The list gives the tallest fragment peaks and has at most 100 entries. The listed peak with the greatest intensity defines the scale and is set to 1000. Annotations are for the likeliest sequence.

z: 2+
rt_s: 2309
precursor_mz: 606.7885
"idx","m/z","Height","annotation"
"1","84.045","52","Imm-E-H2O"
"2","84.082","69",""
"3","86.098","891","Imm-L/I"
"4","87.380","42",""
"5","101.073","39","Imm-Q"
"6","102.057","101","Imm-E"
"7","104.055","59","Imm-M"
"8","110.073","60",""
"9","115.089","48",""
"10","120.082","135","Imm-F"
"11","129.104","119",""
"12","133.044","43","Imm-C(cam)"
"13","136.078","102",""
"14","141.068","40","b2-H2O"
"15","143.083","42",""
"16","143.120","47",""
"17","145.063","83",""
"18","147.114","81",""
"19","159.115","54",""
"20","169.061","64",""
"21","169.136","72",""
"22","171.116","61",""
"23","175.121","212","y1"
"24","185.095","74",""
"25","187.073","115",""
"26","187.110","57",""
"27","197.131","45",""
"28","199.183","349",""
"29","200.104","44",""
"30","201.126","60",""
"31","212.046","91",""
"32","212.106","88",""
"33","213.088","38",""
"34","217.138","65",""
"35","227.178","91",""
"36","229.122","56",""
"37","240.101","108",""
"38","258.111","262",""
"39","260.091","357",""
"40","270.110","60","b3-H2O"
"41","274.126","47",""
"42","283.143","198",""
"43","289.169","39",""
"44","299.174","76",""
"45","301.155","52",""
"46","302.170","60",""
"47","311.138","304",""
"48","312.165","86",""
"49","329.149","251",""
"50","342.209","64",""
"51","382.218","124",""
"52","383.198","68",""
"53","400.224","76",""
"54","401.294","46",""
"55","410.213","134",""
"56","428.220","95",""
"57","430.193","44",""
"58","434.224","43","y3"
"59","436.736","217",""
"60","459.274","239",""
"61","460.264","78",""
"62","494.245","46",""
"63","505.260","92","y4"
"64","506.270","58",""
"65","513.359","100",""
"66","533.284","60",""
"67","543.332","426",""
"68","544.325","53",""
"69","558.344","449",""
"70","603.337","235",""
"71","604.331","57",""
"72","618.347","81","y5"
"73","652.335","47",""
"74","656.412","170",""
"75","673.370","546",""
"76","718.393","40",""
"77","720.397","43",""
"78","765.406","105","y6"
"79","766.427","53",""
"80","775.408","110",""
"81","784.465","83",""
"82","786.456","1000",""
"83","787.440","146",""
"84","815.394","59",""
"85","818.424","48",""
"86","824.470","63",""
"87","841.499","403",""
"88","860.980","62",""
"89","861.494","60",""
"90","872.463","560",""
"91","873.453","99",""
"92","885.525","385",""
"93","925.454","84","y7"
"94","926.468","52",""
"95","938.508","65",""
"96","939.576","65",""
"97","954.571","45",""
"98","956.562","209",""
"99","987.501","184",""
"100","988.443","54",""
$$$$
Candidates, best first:
1) GTEC(+57.02)FLAQMR (70%)

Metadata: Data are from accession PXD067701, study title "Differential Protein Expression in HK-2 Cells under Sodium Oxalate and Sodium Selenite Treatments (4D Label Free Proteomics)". This sample is of Homo sapiens origin. Urea lysis, FASP trypsin digestion; nanoLC (EASY nLC 1200, 30 cm C18, 150 min gradient) on Q Exactive HF-X, data-dependent acquisition, HCD top 60. Peptides were generated by digestion with trypsin. Precursors were fragmented using HCD.